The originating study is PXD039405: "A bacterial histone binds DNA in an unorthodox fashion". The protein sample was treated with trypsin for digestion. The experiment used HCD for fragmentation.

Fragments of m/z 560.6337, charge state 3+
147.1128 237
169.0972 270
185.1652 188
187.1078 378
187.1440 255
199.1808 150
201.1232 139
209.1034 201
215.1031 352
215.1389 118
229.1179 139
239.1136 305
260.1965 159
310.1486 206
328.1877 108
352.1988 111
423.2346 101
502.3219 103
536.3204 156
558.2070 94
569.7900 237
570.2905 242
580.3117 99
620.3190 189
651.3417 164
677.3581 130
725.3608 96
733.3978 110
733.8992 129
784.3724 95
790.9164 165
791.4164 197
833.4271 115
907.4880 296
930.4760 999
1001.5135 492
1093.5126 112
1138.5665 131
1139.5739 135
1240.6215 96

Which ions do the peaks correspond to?
147.1128 → y1+
169.0972 → int. AP
187.1078 → a2+
187.1440 → y3++
201.1232 → int. DL-CO
209.1034 → int. HA
215.1031 → b2+
215.1389 → int. IT
229.1179 → int. DL
239.1136 → int. TH
260.1965 → y2+
310.1486 → int. THA
328.1877 → b3+
352.1988 → int. ITH
423.2346 → int. ITHA
502.3219 → y4+
558.2070 → int. PSEDE
569.7900 → y10++
570.2905 → y10++ isotope
620.3190 → y11++
733.3978 → y13++
733.8992 → y13++ isotope
790.9164 → y14++
791.4164 → y14++ isotope
833.4271 → y7+
930.4760 → y8+
1001.5135 → y9+
1138.5665 → y10+
1139.5739 → y10+ isotope

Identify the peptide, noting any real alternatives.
{"VDLITHAPSEDELLK": 0.99}

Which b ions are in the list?
b2 and b3.